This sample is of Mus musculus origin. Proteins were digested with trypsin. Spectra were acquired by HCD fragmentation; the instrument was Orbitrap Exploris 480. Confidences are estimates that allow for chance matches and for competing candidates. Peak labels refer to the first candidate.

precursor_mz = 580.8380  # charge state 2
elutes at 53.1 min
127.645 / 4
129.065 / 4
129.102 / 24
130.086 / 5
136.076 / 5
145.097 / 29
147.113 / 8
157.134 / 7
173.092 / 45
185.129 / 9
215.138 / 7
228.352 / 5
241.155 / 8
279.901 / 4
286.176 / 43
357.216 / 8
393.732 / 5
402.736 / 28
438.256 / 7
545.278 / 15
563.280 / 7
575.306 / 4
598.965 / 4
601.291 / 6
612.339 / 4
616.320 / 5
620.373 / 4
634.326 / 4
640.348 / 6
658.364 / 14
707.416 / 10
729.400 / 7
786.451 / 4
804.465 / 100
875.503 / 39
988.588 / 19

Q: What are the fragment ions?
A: y1+ +K = 147.11; y5+ = 620.37; y6+ +S = 707.42; y7+ +P = 804.47; y7++ = 402.74; y8+ +A = 875.50; y8++ = 438.26; y9+ +L = 988.59; b2+ +TA = 173.09; b3+ +L = 286.18; b4+ +A = 357.22; y1-H2O+ = 129.10; y1-NH3+ = 130.09; y7-H2O+ = 786.45; y7-H2O++ = 393.73; a2+ = 145.10; int. AL-CO = 157.13; int. AL = 185.13; int. PSTMK = 545.28; int. PSTMKI = 658.36

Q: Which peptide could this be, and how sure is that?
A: TALAPSTMKIK (very high, 99%)

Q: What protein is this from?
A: Actin, cytoplasmic 2 (Actg1, P63260), residues 318 to 328; it is shared, with other genes numbering 5.

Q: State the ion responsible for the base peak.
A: Identity of m/z 804.465: y7+ - the last 7 residues (PSTMKIK), charge 1+.

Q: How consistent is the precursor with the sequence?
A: The mass error is -1.8 ppm, as the calculated m/z is 580.8390.

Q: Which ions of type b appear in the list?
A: b2, b3 and b4.